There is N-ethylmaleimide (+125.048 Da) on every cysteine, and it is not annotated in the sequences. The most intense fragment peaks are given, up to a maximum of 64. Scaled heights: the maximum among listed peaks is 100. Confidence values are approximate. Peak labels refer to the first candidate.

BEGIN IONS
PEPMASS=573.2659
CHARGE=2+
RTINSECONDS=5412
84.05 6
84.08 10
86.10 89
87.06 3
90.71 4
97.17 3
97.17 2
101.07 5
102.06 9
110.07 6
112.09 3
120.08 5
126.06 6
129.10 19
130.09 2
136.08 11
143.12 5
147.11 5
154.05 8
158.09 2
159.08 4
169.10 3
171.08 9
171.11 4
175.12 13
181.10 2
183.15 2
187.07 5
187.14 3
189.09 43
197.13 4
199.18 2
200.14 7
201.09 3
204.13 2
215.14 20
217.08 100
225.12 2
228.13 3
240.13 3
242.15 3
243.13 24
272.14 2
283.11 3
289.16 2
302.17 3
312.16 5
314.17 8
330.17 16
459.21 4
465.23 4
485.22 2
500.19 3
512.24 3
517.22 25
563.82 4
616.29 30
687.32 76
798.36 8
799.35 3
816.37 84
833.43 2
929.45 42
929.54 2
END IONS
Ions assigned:
84.05 → immonium E-18
86.10 → immonium L/I
87.06 → immonium N
102.06 → immonium E
112.09 → immonium R-17
143.12 → AV-28 internal
158.09 → y1-17
171.11 → AV internal
175.12 → y1
189.09 → a2
201.09 → EA internal
215.14 → EI-28 internal
217.08 → b2
225.12 → EI-18 internal
243.13 → EI internal
272.14 → y2-17
289.16 → y2
302.17 → a3
312.16 → b3-18
314.17 → IEA internal
330.17 → b3
459.21 → b4
465.23 → y7^2
500.19 → y3-17
512.24 → b5-18
517.22 → y3
616.29 → y4
687.32 → y5
798.36 → y6-18
799.35 → y6-17
816.37 → y6
929.45 → y7
Assignment: SEIEAVCNR (very strong, 99%)
Modifications: only the fixed ones | Formula: C46H76N14O18S | Explained intensity: 81% | Backbone bonds with an ion: 7 of 8 | Observed mass: 1144.517 Da | Order not shown by the fragments: S1-E2

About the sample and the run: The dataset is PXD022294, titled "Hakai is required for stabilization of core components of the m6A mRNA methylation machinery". This sample is of Drosophila melanogaster origin. Sample conditions: strain: S2R+; material: cells; genotype: control knockdown (lacZ dsRNA). The proteins underwent trypsin digestion. Fragment spectra were generated by HCD and measured on Q Exactive Plus.